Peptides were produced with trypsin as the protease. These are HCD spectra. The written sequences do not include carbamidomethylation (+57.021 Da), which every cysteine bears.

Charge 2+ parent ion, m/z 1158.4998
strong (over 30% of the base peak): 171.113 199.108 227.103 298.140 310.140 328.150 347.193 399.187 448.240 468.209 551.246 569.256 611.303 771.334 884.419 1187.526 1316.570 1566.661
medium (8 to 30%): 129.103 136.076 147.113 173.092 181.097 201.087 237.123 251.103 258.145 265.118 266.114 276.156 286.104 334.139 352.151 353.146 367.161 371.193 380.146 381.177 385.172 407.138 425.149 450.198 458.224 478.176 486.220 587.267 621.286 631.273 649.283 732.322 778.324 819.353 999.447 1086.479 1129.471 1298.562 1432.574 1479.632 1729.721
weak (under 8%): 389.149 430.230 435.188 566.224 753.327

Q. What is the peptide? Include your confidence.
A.
1. TPQ(+0.98)ASTYSYETSDLCYTAEK | confident, 99%

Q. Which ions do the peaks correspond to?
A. 147.113 [y1], 276.156 [y2], 347.193 [y3], 448.240 [y4], 611.303 [y5], 771.334 [y6], 884.419 [y7], 999.447 [y8], 1086.479 [y9], 1187.526 [y10], 1316.570 [y11], 1479.632 [y12], 1566.661 [y13], 1729.721 [y14], 199.108 [b2], 328.150 [b3], 399.187 [b4], 486.220 [b5], 587.267 [b6], 1129.471 [b10], 1432.574 [b13], 129.103 [y1-H2O], 258.145 [y2-H2O], 430.230 [y4-H2O], 753.327 [y6-H2O], 1298.562 [y11-H2O], 181.097 [b2-H2O], 310.140 [b3-H2O], 381.177 [b4-H2O], 468.209 [b5-H2O], 569.256 [b6-H2O], 732.322 [b7-H2O], 819.353 [b8-H2O], 171.113 [a2], 371.193 [a4], 458.224 [a5], 173.092 [int TA], 201.087 [int Q(+0.98)A], 227.103 [int PQ(+0.98)], 237.123 [int TY-CO], 251.103 [int YS], 265.118 [int TY], 298.140 [int PQ(+0.98)A], 334.139 [int STY-H2O], 352.151 [int STY], 380.146 [int SYE], 385.172 [int PQ(+0.98)AS], 389.149 [int DLC], 407.138 [int CYT-H2O], 425.149 [int CYT], 649.283 [int PQ(+0.98)ASTY], 136.076 [imm. Y]

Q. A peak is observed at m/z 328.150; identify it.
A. The ion at m/z 328.150 is b3, corresponding to the first 3 residues (TPQ), charge 1+.